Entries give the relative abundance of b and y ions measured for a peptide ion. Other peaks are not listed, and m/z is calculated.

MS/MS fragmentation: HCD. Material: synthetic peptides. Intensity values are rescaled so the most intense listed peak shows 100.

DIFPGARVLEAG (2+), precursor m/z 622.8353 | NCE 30
147.076:11 <y2>
229.118:50 <b2>
276.119:2 <y3>
376.187:7 <b3>
435.246:73 <y9^2>
508.780:21 <y10^2>
644.373:2 <y6>
715.410:2 <y7>
772.431:14 <y8>
869.484:100 <y9>
969.552:4 <b9>
1016.552:13 <y10>
1098.594:5 <b10>

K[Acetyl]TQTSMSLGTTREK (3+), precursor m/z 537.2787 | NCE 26
147.113:4 <y1>
272.160:22 <b2>
276.155:4 <y2>
317.680:3 <y5^2>
346.190:16 <y6^2>
402.732:15 <y7^2>
403.689:5 <b7^2>
446.248:12 <y8^2>
501.267:4 <b4>
511.769:4 <y9^2>
533.304:3 <y4>
555.285:14 <y10^2>
588.299:4 <b5>
605.808:27 <y11^2>
634.352:5 <y5>
669.838:100 <y12^2>
691.373:46 <y6>
720.362:73 <y13^2>
806.371:10 <b7>
891.489:14 <y8>

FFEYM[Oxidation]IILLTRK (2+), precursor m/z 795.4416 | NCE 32
147.113:9 <y1>
295.144:73 <b2>
303.214:11 <y2>
404.262:33 <y3>
424.187:55 <b3>
517.346:45 <y4>
583.852:18 <y9^2>
630.430:82 <y5>
648.373:5 <y10^2>
721.907:9 <y11^2>
734.285:9 <b5>
743.514:100 <y6>
847.370:6 <b6>
856.598:69 <y7>
1003.633:31 <y8>
1166.697:26 <y9>
1295.739:24 <y10>

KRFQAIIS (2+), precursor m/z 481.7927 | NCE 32
106.050:6 <y1>
219.134:21 <y2>
280.669:1 <b4^2>
285.203:2 <b2>
316.187:15 <b5^2>
372.729:31 <b6^2>
429.271:3 <b7^2>
432.272:1 <b3>
560.330:11 <b4>
631.367:46 <b5>
744.452:100 <b6>
834.483:2 <y7>
857.536:4 <b7>

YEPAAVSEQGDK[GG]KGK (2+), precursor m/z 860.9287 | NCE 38
204.134:13 <y2>
293.113:36 <b2>
332.229:17 <y3>
532.240:10 <b5>
545.778:9 <y9^2>
574.367:46 <y4>
630.831:13 <y11^2>
631.309:8 <b6>
689.394:8 <y5>
714.876:30 <y13^2>
746.416:32 <y6>
874.474:17 <y7>
1003.517:21 <y8>
1090.549:100 <y9>
1189.617:33 <y10>
1260.654:34 <y11>
1331.691:14 <y12>
1428.744:24 <y13>

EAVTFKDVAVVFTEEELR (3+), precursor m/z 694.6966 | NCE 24
175.119:9 <y1>
201.087:7 <b2>
288.203:9 <y2>
300.155:5 <b3>
388.693:7 <y6^2>
401.203:2 <b4>
417.246:9 <y3>
462.227:32 <y7^2>
481.253:14 <b9^2>
511.761:14 <y8^2>
530.787:34 <b10^2>
546.288:30 <y4>
548.271:2 <b5>
561.295:5 <y9^2>
580.322:30 <b11^2>
646.348:2 <y11^2>
653.856:7 <b12^2>
675.331:50 <y5>
704.380:9 <b13^2>
776.378:89 <y6>
890.462:7 <b8>
891.967:5 <y15^2>
923.447:100 <y7>
941.501:5 <y16^2>
961.499:36 <b9>
1022.515:32 <y8>
1060.567:61 <b10>
1121.584:5 <y9>
1159.636:27 <b11>
1306.704:2 <b12>